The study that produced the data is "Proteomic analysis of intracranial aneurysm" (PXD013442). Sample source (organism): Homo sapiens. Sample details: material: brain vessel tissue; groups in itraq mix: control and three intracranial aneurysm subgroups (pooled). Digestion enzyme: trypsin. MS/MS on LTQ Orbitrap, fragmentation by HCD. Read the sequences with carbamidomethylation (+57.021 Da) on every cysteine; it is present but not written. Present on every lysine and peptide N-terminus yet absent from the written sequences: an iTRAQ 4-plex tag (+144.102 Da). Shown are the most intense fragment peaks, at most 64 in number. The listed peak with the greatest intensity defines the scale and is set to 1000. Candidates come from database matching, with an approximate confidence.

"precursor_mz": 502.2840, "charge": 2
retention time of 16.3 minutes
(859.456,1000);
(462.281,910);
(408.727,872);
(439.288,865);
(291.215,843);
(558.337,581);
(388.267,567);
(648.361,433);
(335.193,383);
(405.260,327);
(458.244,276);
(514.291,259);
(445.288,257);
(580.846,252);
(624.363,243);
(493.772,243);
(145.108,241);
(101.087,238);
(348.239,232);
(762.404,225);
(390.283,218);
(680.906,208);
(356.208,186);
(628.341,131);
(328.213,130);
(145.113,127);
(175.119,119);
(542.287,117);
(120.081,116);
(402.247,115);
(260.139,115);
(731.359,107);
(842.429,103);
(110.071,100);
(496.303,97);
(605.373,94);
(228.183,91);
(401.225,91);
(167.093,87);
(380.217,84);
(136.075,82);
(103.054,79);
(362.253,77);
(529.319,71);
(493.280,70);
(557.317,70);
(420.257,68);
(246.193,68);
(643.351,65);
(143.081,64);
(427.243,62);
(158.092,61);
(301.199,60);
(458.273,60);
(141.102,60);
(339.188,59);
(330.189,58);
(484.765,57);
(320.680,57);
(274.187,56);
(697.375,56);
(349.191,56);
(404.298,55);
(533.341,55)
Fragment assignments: y1 +K = 291.22, y2 +G = 348.24, y3 +G = 405.26, y4 +G = 462.28, y5 +W = 648.36, y6 +N = 762.40, b2 +PN = 356.21, b3 +W = 542.29, y1-NH3 = 274.19, a2 = 328.21, a3 = 514.29, p-H2O 2+ = 493.28, p-NH3 2+ = 493.77
Proposed sequence: PNWGGGK (confidence 99%)
Formula: C40[13C]6H70N12[15N]2O11
Calculated monoisotopic mass: 1002.5490 Da
Matched intensity: 31%
Bond coverage: 6 of 6
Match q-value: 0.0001
Protein match: Cysteine and glycine-rich protein 1 (CSRP1, P21291)
Species: Homo sapiens
Precursor neutral mass: 1002.553 Da
Stretches of unproven order: none